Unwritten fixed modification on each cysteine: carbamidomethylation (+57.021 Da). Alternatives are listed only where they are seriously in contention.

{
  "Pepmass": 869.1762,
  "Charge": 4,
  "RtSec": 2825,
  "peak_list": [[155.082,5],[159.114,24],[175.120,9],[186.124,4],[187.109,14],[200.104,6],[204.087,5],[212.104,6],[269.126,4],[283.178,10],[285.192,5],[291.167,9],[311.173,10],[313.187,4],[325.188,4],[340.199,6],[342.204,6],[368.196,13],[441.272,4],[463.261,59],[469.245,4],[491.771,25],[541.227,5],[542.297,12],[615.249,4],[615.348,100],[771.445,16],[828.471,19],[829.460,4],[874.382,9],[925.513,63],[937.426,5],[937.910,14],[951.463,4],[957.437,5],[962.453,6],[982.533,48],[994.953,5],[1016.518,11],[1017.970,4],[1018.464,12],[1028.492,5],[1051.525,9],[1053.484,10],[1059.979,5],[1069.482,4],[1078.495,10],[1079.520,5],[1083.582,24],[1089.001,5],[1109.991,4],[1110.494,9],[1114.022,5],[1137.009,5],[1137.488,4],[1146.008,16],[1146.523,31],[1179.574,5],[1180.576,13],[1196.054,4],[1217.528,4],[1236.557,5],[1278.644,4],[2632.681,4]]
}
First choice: SVGDGETVEFDVVEGEKGAEAANVTGPGGVPVQGSK with an M+1 precursor (very likely)
Formula: C147H234N40O57
Matched intensity: 62%
Backbone bonds with an ion: 11 of 35
Organism: Homo sapiens
Order not fixed by the main ion series: S1-V2, G3-E9, F10-E20, N23-V24, P27-G28, G29-V30, P31-Q33, G34-K36
Annotated peaks: 615.348: y_6, 925.513: y_10, 463.261: y_10++, 982.533: y_11, 491.771: y_11++, 159.114: a_2, 1083.582: y_12, 771.445: y_8, 187.109: b_2, 542.297: y_12++, 1018.464: b_20++ isotope, 1053.484: b_21++, 311.173: int(PGGV), 874.382: b_9, 291.167: y_3, 212.104: int(GPG), 155.082: int(GP), 1089.001: b_22++, 1137.009: b_23-H2O++, 325.188: int(PVQ), 186.124: int(KG), 469.245: int(PVQGS), 1017.970: b_20++, 269.126: int(GPGG), 1217.528: b_12-H2O

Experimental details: Sample organism: Homo sapiens. The peptides come from proteins digested with trypsin. The fragments were produced by HCD.